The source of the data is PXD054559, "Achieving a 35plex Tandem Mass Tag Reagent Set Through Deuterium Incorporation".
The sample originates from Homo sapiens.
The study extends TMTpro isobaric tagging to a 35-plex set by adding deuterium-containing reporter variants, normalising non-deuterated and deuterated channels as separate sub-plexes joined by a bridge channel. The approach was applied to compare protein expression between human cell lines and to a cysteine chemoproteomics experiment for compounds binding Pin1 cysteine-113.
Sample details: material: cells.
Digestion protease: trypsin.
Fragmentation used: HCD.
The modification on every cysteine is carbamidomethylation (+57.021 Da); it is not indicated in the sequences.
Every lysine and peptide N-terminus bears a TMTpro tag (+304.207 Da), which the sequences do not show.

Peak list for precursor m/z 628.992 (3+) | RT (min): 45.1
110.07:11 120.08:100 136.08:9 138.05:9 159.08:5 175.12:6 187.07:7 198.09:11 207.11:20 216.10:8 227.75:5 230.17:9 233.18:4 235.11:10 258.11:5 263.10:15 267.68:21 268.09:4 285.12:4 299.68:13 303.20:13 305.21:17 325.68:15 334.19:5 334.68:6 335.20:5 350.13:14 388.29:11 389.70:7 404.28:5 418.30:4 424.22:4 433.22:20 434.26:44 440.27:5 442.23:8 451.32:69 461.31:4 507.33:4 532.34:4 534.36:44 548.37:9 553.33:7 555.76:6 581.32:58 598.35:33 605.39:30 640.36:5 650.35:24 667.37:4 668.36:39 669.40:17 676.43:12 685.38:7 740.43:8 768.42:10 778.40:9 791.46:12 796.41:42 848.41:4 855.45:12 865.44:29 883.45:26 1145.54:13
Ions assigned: 451.32 [y1 +K], 598.35 [y2 +M(+15.99)], 299.68 [y2^2], 669.40 [y3 +A], 335.20 [y3^2], 740.43 [y4 +A], 855.45 [y5 +D], 434.26 [b1 +E], 581.32 [b2 +F], 668.36 [b3 +S], 796.41 [b4 +Q], 883.45 [b5 +S], 1145.54 [b7 +FD], 534.36 [y2-CH4SO], 267.68 [y2-CH4SO^2], 605.39 [y3-CH4SO], 303.20 [y3-CH4SO^2], 676.43 [y4-CH4SO], 791.46 [y5-CH4SO], 650.35 [b3-H2O], 778.40 [b4-H2O], 865.44 [b5-H2O], 553.33 [a2], 640.36 [a3], 768.42 [a4], 159.08 [internal-DA-CO], 187.07 [internal-DA], 198.09 [internal-SQ-H2O], 207.11 [internal-FS-CO], 216.10 [internal-SQ], 235.11 [internal-FS], 258.11 [internal-DAA], 263.10 [internal-FD], 350.13 [internal-SFD], 120.08 [imm F], 305.21 [intact tag]
Possible identities: {"EFSQSFDAAM(+15.99)K": 0.99}
Modified residues: oxidation on M10
Theoretical neutral mass: 1883.9584 Da
Backbone bonds with an ion: 10 of 10
Taxon: Homo sapiens
Measured neutral mass: 1883.954 Da
Order not fixed by the main ion series: none